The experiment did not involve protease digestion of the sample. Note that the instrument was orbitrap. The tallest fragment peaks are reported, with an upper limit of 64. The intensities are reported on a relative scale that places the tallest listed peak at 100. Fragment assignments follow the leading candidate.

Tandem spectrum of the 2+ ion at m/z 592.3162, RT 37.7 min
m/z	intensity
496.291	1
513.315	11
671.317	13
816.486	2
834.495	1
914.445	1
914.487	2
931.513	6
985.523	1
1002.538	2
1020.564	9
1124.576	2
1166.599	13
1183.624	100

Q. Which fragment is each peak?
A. {"496.291": "b4-NH3", "513.315": "b4", "671.317": "y5", "816.486": "b6", "914.445": "y7", "914.487": "b7-NH3", "931.513": "b7", "985.523": "b8-NH3", "1183.624": "parent"}

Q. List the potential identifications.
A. RLKDFRDAY [99%]

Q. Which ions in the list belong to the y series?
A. y5 and y7.

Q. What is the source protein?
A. H(+)/Cl(-) exchange transporter 7 (CLCN7, P51798), residues 707 to 715.

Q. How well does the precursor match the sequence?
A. +2.8 ppm, based on a calculated m/z of 592.3146.